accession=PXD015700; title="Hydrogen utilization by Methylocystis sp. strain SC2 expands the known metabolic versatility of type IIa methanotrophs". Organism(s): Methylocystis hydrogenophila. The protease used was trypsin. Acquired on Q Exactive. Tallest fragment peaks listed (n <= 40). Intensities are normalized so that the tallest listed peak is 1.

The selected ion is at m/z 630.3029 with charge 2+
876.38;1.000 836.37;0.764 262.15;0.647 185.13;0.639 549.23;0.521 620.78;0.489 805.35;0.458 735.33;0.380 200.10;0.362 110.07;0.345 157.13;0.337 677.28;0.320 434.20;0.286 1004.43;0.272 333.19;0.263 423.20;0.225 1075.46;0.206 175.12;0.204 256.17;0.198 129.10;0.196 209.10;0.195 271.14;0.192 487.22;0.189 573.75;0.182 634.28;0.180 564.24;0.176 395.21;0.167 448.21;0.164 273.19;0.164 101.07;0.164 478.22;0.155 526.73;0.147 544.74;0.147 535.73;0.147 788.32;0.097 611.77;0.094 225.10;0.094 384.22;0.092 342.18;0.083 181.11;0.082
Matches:
1. LAAQAQQDGDSR (near certain)
PTMs: none; Molecular formula: C49H82N18O21; Monoisotopic mass: 1258.5902 Da; Error: +0.8 ppm; Intensity explained: 53%; Backbone bonds with an ion: 9 of 11; Observed mass: 1258.591 Da; Residues whose order the peaks leave open: L1-A2, G9-D10
Marked peaks: 175.12 y1, 262.15 y2, 434.20 y4, 549.23 y5, 677.28 y6, 805.35 y7, 876.38 y8, 1004.43 y9, 185.13 b2, 256.17 b3, 384.22 b4, 788.32 y7-NH3, 157.13 a2, 200.10 internal-AQ, 271.14 internal-AAQ, 342.18 internal-AAQA, 101.07 imm(Q)